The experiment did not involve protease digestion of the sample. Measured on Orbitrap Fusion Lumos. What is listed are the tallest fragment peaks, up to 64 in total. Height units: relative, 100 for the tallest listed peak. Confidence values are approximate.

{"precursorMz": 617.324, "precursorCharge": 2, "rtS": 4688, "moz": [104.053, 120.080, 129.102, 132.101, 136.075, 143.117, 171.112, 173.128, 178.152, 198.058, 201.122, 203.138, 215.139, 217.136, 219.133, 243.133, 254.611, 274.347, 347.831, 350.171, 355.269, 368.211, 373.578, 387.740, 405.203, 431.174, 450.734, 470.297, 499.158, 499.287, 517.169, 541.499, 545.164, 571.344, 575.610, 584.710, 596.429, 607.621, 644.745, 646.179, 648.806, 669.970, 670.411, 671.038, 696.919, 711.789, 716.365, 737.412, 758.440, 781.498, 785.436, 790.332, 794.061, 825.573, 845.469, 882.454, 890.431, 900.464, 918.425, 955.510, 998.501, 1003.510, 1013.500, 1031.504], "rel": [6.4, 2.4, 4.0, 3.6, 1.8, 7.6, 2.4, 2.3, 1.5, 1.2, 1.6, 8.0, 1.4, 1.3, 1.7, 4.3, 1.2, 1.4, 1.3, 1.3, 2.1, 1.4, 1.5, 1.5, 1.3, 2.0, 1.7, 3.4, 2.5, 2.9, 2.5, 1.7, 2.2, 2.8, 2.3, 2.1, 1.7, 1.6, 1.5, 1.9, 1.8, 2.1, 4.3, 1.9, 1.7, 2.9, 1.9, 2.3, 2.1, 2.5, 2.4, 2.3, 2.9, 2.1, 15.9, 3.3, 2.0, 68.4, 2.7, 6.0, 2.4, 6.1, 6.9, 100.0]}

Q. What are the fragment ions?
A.
mz,ion
203.138,y2 +LA
355.269,b3 +KLL
470.297,b4 +D
571.344,b5 +T
670.411,b6 +V
785.436,b7 +D
900.464,b8 +D
450.734,b8²⁺
1031.504,b9 +M
882.454,b8-H2O
1013.500,b9-H2O
1003.510,a9
173.128,TV-CO internal
201.122,TV internal
431.174,DTVD internal
104.053,imm. M

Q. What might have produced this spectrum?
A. {"KLLDTVDDMLA": "very strong"}

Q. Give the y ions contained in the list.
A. y2.